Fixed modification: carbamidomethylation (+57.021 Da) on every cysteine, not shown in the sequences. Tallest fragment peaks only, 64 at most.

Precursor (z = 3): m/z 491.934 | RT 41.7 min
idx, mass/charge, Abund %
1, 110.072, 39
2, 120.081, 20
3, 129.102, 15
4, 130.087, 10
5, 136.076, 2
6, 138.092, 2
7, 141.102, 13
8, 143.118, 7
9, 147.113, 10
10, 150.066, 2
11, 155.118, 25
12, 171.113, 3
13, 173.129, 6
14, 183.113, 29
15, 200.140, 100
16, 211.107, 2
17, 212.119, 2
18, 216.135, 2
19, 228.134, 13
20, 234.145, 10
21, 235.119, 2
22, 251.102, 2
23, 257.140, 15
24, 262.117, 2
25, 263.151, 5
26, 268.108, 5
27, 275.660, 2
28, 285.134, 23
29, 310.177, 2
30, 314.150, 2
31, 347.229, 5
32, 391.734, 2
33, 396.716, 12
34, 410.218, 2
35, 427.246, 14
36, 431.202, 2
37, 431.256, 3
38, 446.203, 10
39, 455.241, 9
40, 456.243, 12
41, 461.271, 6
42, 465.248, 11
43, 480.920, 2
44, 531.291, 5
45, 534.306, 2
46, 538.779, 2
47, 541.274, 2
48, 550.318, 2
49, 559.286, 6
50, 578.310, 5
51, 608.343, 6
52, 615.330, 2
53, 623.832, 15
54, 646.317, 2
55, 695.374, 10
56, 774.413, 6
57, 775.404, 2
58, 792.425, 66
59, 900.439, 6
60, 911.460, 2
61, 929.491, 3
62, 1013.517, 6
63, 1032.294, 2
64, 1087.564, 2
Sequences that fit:
  NIGIFHPSFNLSK: 99%
Modified residues: none
Molecular formula: C69H104N18O18
Intensity explained: 75%
Bond coverage: 10 of 12
Species: Homo sapiens
Measured neutral mass: 1472.780 Da
Residues whose order the peaks leave open: N1-I2, G3-I4
Matched peaks:
147.11  y_1
234.15  y_2
347.23  y_3
461.27  y_4
608.34  y_5
695.37  y_6
792.43  y_7
396.72  y_7^2
929.49  y_8
465.25  y_8^2
538.78  y_9^2
623.83  y_11^2
228.13  b_2
1013.52  b_9
129.10  y_1-18
130.09  y_1-17
216.14  y_2-18
774.41  y_7-18
775.40  y_7-17
456.24  y_8-18^2
211.11  b_2-17
200.14  a_2
143.12  int. IG-28
171.11  int. IG
235.12  int. HP
257.14  int. FH-28
262.12  int. FN
285.13  int. FH
446.20  int. PSFN
455.24  int. GIFH
559.29  int. PSFNL
646.32  int. PSFNLS
110.07  Imm-H
120.08  Imm-F

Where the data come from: Organism of origin: Homo sapiens. The digesting enzyme was trypsin. Fragmentation by HCD.